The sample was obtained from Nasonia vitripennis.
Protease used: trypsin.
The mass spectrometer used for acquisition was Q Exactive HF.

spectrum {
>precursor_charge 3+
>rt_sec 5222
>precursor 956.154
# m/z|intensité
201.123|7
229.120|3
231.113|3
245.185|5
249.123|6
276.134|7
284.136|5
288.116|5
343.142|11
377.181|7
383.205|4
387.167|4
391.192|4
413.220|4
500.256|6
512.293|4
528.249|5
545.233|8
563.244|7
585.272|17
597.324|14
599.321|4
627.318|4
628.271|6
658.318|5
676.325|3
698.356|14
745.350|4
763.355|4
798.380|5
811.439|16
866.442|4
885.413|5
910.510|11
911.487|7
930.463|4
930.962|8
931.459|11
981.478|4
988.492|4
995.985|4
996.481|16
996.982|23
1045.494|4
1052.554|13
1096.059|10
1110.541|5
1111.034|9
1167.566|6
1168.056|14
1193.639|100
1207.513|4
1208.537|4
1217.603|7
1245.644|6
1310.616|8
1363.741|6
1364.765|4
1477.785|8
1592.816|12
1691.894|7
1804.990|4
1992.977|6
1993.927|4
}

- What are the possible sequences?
  GAFTGEISPAMLVDNGIPWVIIGHSER, probability 99%

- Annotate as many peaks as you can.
    391.192 y3
  528.249 y4
  585.272 y5
  698.356 y6
  811.439 y7
  910.510 y8
  1193.639 y10
  597.324 y10 2+
  1363.741 y12
  1477.785 y13
  1592.816 y14
  1691.894 y15
  1052.554 y19 2+
  1096.059 y20 2+
  1245.644 y23 2+
  276.134 b3
  377.181 b4
  563.244 b6
  676.325 b7
  763.355 b8
  931.459 b10
  284.136 y5-H2O 2+
  545.233 b6-H2O
  658.318 b7-H2O
  745.350 b8-H2O
  201.123 int. IS
  231.113 int. FT-H2O
  249.123 int. FT
  288.116 int. TGE
  383.205 int. PWV
  387.167 int. SPAM
  413.220 int. PAML
  627.318 int. PAMLVD

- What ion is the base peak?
  The peak at m/z 1193.639 belongs to y10, i.e. the last 10 residues (PWVIIGHSER), charge 1+.